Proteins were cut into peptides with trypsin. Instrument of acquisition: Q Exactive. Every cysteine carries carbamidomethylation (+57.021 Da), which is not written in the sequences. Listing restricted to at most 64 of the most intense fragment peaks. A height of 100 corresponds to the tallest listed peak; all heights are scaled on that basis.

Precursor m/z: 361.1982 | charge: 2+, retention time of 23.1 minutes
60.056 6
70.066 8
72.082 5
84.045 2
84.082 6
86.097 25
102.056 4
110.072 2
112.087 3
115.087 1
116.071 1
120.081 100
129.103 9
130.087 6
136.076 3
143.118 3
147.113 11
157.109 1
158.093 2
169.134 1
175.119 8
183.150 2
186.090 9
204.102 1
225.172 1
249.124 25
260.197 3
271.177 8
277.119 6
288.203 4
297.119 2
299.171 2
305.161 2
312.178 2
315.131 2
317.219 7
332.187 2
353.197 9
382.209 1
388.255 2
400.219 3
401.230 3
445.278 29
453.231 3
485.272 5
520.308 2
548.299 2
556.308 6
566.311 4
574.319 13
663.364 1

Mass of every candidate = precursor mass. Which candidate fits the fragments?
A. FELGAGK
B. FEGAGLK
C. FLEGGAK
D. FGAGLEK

(B)

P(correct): 99%
Explained peaks: imm F (120.081) | y5 (445.278) | a2 (249.124) | imm L/I (86.097) | y6 (574.319) | y1 (147.113) | y1-H2O (129.103) | int(GAG) (186.090) | y3 (317.219) | y6-H2O (556.308) | imm K-NH3 (84.082) | y1-NH3 (130.087) | b2 (277.119) | imm E (102.056) | y2 (260.197) | y4 (388.255) | int(GAGL) (299.171) | int(EGAG) (315.131) | imm E-H2O (84.045)